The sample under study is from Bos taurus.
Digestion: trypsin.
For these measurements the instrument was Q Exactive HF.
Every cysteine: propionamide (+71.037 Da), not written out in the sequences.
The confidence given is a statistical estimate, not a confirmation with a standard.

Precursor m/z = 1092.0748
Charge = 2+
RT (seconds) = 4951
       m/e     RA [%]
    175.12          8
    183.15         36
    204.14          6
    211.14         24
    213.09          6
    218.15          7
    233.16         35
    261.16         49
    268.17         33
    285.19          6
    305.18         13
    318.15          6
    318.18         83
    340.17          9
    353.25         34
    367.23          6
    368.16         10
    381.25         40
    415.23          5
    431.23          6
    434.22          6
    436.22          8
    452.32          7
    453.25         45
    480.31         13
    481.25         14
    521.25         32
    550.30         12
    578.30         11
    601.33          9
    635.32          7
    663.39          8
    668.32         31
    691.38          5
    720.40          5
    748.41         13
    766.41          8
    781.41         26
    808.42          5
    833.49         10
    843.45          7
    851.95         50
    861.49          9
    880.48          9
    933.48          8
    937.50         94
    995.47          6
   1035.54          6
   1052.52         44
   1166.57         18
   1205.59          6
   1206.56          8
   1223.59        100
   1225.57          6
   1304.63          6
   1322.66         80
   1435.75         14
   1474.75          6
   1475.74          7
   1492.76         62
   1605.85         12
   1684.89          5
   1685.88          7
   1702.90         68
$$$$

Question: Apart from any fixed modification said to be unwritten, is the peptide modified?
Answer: Yes. To be listed: deamidation on N12.

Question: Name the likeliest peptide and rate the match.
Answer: IFGYPIGIVGNN(deam)GVLFSESAK [0.99]

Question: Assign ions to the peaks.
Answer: 218.15 is y2 +AK, 305.18 is y3 +S, 434.22 is y4 +E, 521.25 is y5 +S, 668.32 is y6 +F, 781.41 is y7 +L, 880.48 is y8 +V, 937.50 is y9 +G, 1052.52 is y10 +N(deam), 1166.57 is y11 +N, 1223.59 is y12 +G, 1322.66 is y13 +V, 1435.75 is y14 +I, 1492.76 is y15 +G, 1605.85 is y16 +I, 1702.90 is y17 +P, 851.95 is y17(2+), 933.48 is y18(2+) +Y, 1035.54 is y20(2+) +FG, 261.16 is b2 +IF, 318.18 is b3 +G, 481.25 is b4 +Y, 578.30 is b5 +P, 691.38 is b6 +I, 748.41 is b7 +G, 861.49 is b8 +I, 1205.59 is y12-H2O, 1206.56 is y12-NH3, 1474.75 is y15-H2O, 1475.74 is y15-NH3, 1684.89 is y17-H2O, 1685.88 is y17-NH3, 843.45 is y17-NH3(2+), 233.16 is a2, 453.25 is a4, 550.30 is a5, 663.39 is a6, 833.49 is a8, 183.15 is internal PI-CO, 211.14 is internal PI, 268.17 is internal PIG, 318.15 is internal GYP, 368.16 is internal FGY, 381.25 is internal PIGI, 431.23 is internal GYPI, 480.31 is internal PIGIV